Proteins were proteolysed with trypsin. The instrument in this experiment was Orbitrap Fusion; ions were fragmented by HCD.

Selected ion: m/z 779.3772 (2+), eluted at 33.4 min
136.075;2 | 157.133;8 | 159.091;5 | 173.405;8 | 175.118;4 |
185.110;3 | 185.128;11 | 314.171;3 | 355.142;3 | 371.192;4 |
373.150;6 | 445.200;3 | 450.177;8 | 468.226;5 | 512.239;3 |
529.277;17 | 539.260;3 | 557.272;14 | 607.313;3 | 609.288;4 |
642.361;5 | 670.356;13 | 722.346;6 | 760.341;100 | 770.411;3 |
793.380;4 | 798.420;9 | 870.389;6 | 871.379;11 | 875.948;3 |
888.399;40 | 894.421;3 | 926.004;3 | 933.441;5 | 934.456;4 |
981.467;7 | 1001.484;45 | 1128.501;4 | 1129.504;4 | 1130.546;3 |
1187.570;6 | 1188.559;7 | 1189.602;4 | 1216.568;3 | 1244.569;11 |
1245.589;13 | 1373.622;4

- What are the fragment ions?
  157.133: a2+
159.091: imm. W
175.118: y1+
185.128: b2+
314.171: b3+
355.142: int. EGW-H2O
371.192: b4+
373.150: int. EGW
450.177: y3+
529.277: a5+
539.260: b5-H2O+
557.272: b5+
642.361: a6+
670.356: b6+
760.341: y6+
798.420: b7+
870.389: y7-H2O+
871.379: y7-NH3+
888.399: y7+
1001.484: y8+
1187.570: y9+
1373.622: y11+

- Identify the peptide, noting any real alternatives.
  ALEGWLQPNVC[+57.0215]DR
ID confidence: very strong, 99%

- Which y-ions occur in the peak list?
  y1, y3, y6, y7, y8, y9 and y11.